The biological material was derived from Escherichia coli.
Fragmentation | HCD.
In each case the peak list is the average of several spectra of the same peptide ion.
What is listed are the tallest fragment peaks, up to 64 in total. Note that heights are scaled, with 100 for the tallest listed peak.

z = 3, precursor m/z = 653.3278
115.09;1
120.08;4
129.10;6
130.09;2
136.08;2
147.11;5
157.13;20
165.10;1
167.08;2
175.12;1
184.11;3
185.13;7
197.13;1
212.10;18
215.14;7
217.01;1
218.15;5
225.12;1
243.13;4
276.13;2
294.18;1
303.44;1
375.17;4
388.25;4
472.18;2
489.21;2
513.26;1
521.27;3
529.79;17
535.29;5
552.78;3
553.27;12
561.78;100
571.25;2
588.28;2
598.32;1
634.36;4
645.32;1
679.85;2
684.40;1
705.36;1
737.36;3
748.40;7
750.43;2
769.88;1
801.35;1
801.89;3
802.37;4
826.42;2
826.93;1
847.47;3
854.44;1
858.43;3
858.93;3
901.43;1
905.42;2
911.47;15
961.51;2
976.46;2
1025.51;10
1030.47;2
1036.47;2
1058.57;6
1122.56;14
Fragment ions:
y1	147.11
y2	294.18
y11++	598.32
y12++	679.85
y13++	737.36
y14++	801.89
y15++	858.43
b2	243.13
y1-H2O	129.10
y1-NH3	130.09
y13-CH4SO++	705.36
y14-CH4SO++	769.88
y15-CH4SO++	826.42
b2-H2O	225.12
a2	215.14
immonium F	120.08
immonium Y	136.08
y15-CH4SO++ isotope	826.93
y15++ isotope	858.93
Assignment: EILEDYAGGM(+15.99)RDGLKFK
ID confidence: 90%
Competing matches: -
Chemical formula: C86H136N22O28S
Calculated monoisotopic mass: 1956.9615 Da
Share of listed intensity explained: 15%